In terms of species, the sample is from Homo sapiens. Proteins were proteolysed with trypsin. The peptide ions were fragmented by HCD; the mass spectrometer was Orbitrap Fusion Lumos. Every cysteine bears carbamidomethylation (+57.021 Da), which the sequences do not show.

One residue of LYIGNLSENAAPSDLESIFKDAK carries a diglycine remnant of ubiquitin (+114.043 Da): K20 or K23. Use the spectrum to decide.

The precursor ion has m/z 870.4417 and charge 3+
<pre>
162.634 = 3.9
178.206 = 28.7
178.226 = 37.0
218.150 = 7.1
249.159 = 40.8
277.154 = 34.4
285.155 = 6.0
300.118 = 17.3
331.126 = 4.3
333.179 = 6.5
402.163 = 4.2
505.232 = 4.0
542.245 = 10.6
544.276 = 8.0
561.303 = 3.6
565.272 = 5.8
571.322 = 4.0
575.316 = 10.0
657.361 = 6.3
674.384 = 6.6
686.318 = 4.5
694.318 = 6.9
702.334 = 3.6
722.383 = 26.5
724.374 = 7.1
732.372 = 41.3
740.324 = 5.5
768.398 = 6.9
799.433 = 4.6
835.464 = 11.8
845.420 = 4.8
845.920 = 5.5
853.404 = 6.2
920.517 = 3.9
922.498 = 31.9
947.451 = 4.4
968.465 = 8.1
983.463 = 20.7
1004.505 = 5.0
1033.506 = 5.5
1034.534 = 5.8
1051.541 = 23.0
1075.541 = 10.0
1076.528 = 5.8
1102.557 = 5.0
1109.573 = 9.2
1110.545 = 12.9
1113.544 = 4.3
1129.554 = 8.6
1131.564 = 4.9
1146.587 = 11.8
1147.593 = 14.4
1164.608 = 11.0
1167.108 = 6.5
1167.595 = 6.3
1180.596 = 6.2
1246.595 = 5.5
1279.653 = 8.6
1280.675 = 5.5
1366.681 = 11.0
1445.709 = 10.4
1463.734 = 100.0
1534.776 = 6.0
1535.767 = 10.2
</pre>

It is on K20, making the peptide LYIGNLSENAAPSDLESIFK[GG]DAK. Compatible with y2 at 218.150 and y3 at 333.179: K20. Not compatible: K23.

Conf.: confident
Peak annotations: 218.15 is y2, 249.16 is a2, 277.15 is b2, 285.16 is int. IGN, 300.12 is int. PSD, 331.13 is int. SEN, 333.18 is y3, 402.16 is int. SENA, 542.25 is int. PSDLE, 544.28 is b5-NH3, 561.30 is b5, 575.32 is y4, 657.36 is b6-NH3, 674.38 is b6, 722.38 is y5, 732.37 is y12^2+, 835.46 is y6, 922.50 is y7, 968.47 is y17^2+, 1004.51 is b9, 1051.54 is y8, 1075.54 is b10, 1110.55 is y20^2+, 1129.55 is b11-NH3, 1146.59 is b11, 1147.59 is y9-NH3, 1279.65 is y10, 1366.68 is y11, 1463.73 is y12, 1534.78 is y13, 1535.77 is y13 M+1